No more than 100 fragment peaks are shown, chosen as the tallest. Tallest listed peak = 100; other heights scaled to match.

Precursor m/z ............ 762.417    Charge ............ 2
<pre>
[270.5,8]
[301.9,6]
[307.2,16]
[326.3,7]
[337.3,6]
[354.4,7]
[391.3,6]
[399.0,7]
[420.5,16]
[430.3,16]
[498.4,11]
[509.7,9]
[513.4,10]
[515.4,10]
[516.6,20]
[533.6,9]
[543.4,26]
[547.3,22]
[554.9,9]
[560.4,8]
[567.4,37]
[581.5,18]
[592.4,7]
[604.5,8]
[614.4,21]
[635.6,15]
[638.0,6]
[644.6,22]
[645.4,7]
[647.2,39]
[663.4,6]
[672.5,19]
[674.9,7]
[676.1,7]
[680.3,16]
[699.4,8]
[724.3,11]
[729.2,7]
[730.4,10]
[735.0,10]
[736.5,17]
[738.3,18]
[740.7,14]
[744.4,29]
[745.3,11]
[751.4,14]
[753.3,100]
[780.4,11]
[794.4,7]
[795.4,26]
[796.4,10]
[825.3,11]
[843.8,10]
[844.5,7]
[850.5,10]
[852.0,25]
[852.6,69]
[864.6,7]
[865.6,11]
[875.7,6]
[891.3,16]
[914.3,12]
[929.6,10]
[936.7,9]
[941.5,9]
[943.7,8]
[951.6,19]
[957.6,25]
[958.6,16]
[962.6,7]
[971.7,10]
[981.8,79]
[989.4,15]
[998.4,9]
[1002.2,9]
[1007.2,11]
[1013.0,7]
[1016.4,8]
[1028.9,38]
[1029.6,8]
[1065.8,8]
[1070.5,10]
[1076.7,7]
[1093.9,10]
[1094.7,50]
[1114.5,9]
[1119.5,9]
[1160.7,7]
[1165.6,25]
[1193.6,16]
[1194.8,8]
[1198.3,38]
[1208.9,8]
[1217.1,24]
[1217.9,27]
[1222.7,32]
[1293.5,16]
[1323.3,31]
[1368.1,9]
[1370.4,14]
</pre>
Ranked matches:
- VMAGALEGDIFIGPK[Label:13C(6)] [95%]
- VMAGALEGDLFIGPK[Label:13C(6)] [5%]
The sequence fits with Ile and with Leu.
Calculated monoisotopic mass: 1522.8161 Da
Matched intensity: 42%
Observed mass: 1522.819 Da
Order not fixed by the main ion series: V1-M2, G13-K15
Peak identities (first sequence): 753.3 is precursor-H2O(2+); 981.8 is y9; 852.6 is y8; 1094.7 is y10; 647.2 is y13(2+); 567.4 is y5; 1222.7 is y12; 1217.9 is b12; 543.4 is b6; 795.4 is y7; 957.6 is b10; 1165.6 is y11; 672.5 is b7; 307.2 is y3; 958.6 is b10+i; 430.3 is b5; 420.5 is y4; 680.3 is y6; 515.4 is a6; 796.4 is y7+i; 844.5 is b9; 729.2 is b8; 663.4 is y6-NH3

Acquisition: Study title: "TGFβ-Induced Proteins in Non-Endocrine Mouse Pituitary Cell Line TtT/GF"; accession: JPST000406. The sample analysed here came from Mus musculus. Protease: trypsin. Source instrument: LTQ Orbitrap. Fragments were measured at unit resolution, so match them within 0.5 m/z.